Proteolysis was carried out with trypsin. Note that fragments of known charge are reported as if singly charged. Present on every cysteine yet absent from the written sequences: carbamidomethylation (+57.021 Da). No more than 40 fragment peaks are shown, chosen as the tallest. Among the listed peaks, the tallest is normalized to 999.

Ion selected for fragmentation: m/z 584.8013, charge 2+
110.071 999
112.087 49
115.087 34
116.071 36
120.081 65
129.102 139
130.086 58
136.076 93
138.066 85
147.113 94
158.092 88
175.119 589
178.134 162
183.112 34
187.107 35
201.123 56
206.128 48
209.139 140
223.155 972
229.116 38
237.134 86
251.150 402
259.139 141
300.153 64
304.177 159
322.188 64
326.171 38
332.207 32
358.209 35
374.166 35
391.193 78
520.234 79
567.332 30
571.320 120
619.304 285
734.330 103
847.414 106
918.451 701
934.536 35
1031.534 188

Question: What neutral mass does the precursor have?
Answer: Taking the proton mass 1.00728 off the m/z and then multiplying by 2 gives 1167.588 Da.

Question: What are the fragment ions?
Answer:
175.119  y1+ +R
391.193  y3+ +TD
520.234  y4+ +E
619.304  y5+ +V
734.330  y6+ +D
847.414  y7+ +I
918.451  y8+ +A
1031.534  y9+ +I
251.150  b2+ +HI
322.188  b3+ +A
158.092  y1-NH3+
374.166  y3-NH3+
304.177  b3-H2O+
223.155  a2+
201.123  internal ID-CO
229.116  internal ID
300.153  internal AID
110.071  imm. H
112.087  imm. R-NH3

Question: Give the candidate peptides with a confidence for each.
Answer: HIAIDVETDR 0.99

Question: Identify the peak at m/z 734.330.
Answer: m/z 734.330 is due to y6+, that is, the last 6 residues (DVETDR), charge 1+.

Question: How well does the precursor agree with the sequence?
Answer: The mass error is -0.3 ppm, as the calculated m/z is 584.8015.

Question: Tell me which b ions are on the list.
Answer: b2 and b3.